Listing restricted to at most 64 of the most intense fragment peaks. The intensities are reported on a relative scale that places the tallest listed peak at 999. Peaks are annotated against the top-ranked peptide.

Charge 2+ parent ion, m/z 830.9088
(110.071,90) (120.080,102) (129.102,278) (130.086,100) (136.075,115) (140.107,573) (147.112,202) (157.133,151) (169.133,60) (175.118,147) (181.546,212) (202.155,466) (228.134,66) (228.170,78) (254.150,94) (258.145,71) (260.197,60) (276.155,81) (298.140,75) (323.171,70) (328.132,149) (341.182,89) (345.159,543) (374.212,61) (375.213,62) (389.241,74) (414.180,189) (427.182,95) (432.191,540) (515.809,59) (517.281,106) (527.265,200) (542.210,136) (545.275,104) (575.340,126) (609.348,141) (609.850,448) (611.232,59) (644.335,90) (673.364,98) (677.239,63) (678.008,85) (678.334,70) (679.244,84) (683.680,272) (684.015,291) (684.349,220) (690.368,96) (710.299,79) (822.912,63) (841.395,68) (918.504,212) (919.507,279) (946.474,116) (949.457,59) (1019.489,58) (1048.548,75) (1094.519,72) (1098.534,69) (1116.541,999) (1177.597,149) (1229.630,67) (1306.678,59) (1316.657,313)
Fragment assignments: 147.112 y1; 276.155 y2; 389.241 y3; 575.340 y5; 690.368 y6; 1019.489 y9; 1116.541 y10; 1229.630 y11; 1316.657 y12; 345.159 b2; 432.191 b3; 545.275 b4; 129.102 y1-18; 130.086 y1-17; 258.145 y2-18; 1098.534 y10-18; 328.132 b2-17; 414.180 b3-18; 527.265 b4-18; 157.133 a1; 517.281 a4; 298.140 PAE internal; 427.182 PAEE internal; 542.210 PAEED internal
Peptide candidates:
  K[Propionyl]C[Carbamidomethyl]SLPAEEDSVLEK (confidence 90%)
Calculated monoisotopic mass: 1659.8026 Da | Error: +0.3 ppm | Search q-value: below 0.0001 | From protein: Microtubule-associated protein 4 (MAP4, P27816) | Position in protein: 634-647 | Organism: Homo sapiens | Order not shown by the fragments: K1-C2, A6-E8, S10-V11

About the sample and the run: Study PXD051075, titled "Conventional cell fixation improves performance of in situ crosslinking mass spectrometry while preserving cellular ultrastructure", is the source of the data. Species listed for the study: Escherichia coli and Homo sapiens. Sample conditions: strain: A549; material: cells; treatment: 4% formaldehyde fixation; dose: 1 mM labeling reagent; time: 30 min labeling; medium: Ham's F-12K with 10% FBS. Proteolysis: trypsin. Instrument = Orbitrap Eclipse; fragmentation = HCD.